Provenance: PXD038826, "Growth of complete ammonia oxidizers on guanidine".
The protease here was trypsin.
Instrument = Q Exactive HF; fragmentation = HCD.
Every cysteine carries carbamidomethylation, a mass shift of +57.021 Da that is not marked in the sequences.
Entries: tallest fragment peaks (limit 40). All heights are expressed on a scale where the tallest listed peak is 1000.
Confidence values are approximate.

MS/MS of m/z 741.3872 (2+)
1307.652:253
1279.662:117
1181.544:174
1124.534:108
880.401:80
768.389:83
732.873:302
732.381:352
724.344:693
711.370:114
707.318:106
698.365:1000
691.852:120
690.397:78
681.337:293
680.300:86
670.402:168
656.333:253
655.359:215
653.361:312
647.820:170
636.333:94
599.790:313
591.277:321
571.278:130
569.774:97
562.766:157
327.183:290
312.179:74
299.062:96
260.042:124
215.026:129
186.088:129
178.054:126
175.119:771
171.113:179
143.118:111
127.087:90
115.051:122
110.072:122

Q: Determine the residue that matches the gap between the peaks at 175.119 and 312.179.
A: Difference 137.060, in line with histidine (H) (residue mass 137.059).

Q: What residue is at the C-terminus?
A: The residue is arginine (R).

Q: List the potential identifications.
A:
  VAIGPFEDGRQHR, 99%

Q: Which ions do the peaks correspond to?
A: 110.072: immonium H | 143.118: a2 | 171.113: b2 | 175.119: y1 | 312.179: y2 | 562.766: y9-17^2+ | 571.278: y9^2+ | 591.277: y10-17^2+ | 599.790: y10^2+ | 636.333: y5-17 | 647.820: y11-17^2+ | 653.361: y5 | 656.333: y11^2+ | 691.852: y12^2+ | 732.381: p-18^2+ | 732.873: p-17^2+ | 768.389: y6 | 880.401: y7-17 | 1124.534: y9-17 | 1181.544: y10-17 | 1279.662: a12 | 1307.652: b12

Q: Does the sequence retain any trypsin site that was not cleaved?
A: Missed cleavage count: 1; located after R10.